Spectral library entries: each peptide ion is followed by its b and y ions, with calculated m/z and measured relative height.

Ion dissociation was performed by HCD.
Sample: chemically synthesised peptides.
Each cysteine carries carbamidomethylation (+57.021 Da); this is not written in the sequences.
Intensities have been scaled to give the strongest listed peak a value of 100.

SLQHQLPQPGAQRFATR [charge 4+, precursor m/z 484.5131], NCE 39
175.1190	23	y1+
201.1234	7	b2+
276.1666	2	y2+
329.1819	6	b3+
335.1859	3	y9+++
347.2037	3	y3+
402.7218	2	b7++
425.2381	3	y7++
453.7488	15	y8++
466.2408	6	b4+
494.2722	13	y4+
502.2752	100	y9++
536.2902	2	y14+++
566.3045	6	y10++
594.2994	21	b5+
614.8309	20	y11++
671.3729	4	y12++
707.3835	16	b6+
735.4022	4	y13++
830.4393	2	b15++

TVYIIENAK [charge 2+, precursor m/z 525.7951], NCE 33
147.1128	17	y1+
201.1234	77	b2+
218.1499	19	y2+
332.1928	40	y3+
364.1867	22	b3+
461.2354	39	y4+
477.2708	2	b4+
574.3195	96	y5+
687.4036	41	y6+
833.4404	10	b7+
850.4669	100	y7+
949.5353	2	y8+

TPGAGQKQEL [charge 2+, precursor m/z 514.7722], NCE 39
132.1019	86	y1+
199.1077	99	b2+
256.1292	77	b3+
261.1445	10	y2+
327.1663	29	b4+
384.1878	9	b5+
384.7036	36	b8++
387.2112	4	y7++
389.2031	16	y3+
449.2249	9	b9++
464.2484	100	y9++
512.2463	34	b6+
517.2980	76	y4+
640.3413	26	b7+
645.3566	7	y5+
702.3781	33	y6+
768.3999	13	b8+
773.4152	20	y7+
830.4366	77	y8+
897.4424	4	b9+
927.4894	14	y9+

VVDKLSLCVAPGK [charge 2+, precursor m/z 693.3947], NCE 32
147.1128	18	y1+
199.1441	11	b2+
204.1343	11	y2+
301.1870	100	y3+
314.1711	7	b3+
372.2242	24	y4+
442.2660	6	b4+
458.2520	2	b8++
471.2926	3	y5+
536.8128	24	y10++
555.3501	13	b5+
591.8312	6	b11++
594.3263	14	y11++
631.3232	10	y6+
642.3821	5	b6+
643.8605	5	y12++
744.4073	9	y7+
755.4662	5	b7+
831.4393	36	y8+
915.4968	6	b8+
944.5234	26	y9+
1014.5652	4	b9+
1085.6023	11	b10+
1187.6453	14	y11+